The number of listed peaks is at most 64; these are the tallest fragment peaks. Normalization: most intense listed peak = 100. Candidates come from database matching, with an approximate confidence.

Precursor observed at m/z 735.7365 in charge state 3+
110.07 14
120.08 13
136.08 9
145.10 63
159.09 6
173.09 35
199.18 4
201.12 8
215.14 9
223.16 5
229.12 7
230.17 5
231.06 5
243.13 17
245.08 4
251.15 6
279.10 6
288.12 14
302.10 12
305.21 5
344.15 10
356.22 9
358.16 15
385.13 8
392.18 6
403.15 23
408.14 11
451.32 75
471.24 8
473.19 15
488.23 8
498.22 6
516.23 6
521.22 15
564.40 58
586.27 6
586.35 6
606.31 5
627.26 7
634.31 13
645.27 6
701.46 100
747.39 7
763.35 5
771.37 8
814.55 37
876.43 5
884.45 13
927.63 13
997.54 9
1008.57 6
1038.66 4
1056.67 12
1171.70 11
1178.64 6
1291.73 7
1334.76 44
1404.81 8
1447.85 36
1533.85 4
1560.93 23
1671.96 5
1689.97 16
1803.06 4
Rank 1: TADDLEIIYDELLHIK[TMTpro]
Probability: 99%
Not ruled out: none close
Mods: a TMTpro tag on K16 | Elemental formula: C94[13C]7H162N20[15N]2O32 | Share of listed intensity explained: 86% | Bond coverage: 14 of 15 | Protein match: Rap guanine nucleotide exchange factor 4 (Rapgef4, D3KR63) | Position in protein: 340-355 | Precursor neutral mass: 2204.188 Da | Order not shown by the fragments: T1-A2
Explained peaks: 110.07 (immonium H) | 136.08 (immonium Y) | 145.10 (a(2)) | 173.09 (b(2)) | 201.12 (internal-DL-CO) | 215.14 (internal-LE-CO) | 223.16 (internal-LH-CO) | 229.12 (internal-DL) | 231.06 (internal-DD) | 243.13 (internal-LE) | 245.08 (internal-DE) | 251.15 (internal-LH) | 279.10 (internal-YD) | 288.12 (b(3)) | 302.10 (internal-ADD) | 305.21 (cleaved tag) | 344.15 (internal-DDL) | 356.22 (internal-LEI) | 358.16 (internal-DLE) | 385.13 (b(4)-H2O) | 392.18 (internal-IYD) | 403.15 (b(4)) | 408.14 (internal-YDE) | 451.32 (y(1)) | 471.24 (internal-DLEI) | 473.19 (internal-DDLE) | 488.23 (a(5)) | 498.22 (b(5)-H2O) | 516.23 (b(5)) | 521.22 (internal-IYDE) | 564.40 (y(2)) | 586.35 (y(7)++) | 627.26 (b(6)-H2O) | 645.27 (b(6)) | 701.46 (y(3)) | 814.55 (y(4)) | 927.63 (y(5)) | 1038.66 (y(6)-H2O) | 1056.67 (y(6)) | 1171.70 (y(7)) | 1334.76 (y(8)) | 1447.85 (y(9)) | 1560.93 (y(10)) | 1671.96 (y(11)-H2O) | 1689.97 (y(11)) | 1803.06 (y(12))

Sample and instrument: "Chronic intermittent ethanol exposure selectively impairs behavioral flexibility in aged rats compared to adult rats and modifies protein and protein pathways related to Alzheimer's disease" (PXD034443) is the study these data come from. The analysed material came from Rattus norvegicus. Recorded for this sample: material: hippocampus; time: young adult (8 weeks old at start); tmt mix: ethanol gavage and water gavage rats; fraction: 15. The digesting enzyme was trypsin. The instrument was Q Exactive HF.